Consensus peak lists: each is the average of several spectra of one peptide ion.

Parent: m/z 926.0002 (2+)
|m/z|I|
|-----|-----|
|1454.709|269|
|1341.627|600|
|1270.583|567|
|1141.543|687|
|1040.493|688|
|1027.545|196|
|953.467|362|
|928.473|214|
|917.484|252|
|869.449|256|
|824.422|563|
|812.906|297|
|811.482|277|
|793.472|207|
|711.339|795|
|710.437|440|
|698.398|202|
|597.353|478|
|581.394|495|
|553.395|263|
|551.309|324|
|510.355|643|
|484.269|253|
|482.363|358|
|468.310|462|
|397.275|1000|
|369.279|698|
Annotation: 369.28 [a4] | 397.28 [b4] | 482.36 [a5] | 510.36 [b5] | 551.31 [y5] | 553.40 [a6] | 581.39 [b6] | 710.44 [b7] | 711.34 [y6] | 793.47 [b8-H2O] | 811.48 [b8] | 812.91 [y15²⁺] | 824.42 [y7] | 869.45 [y16²⁺] | 917.48 [prec-NH3²⁺] | 953.47 [y8] | 1027.55 [b10] | 1040.49 [y9] | 1141.54 [y10] | 1270.58 [y11] | 1341.63 [y12] | 1454.71 [y13]
Peptide call: IIGLLAETSEIC(cam)FSGIK
Chance of being right: 99%
Molecular formula: C83H139N19O26S | Theoretical neutral mass: 1849.9859 Da

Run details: Organism(s): Zea mays. Fragmentation technique: CID.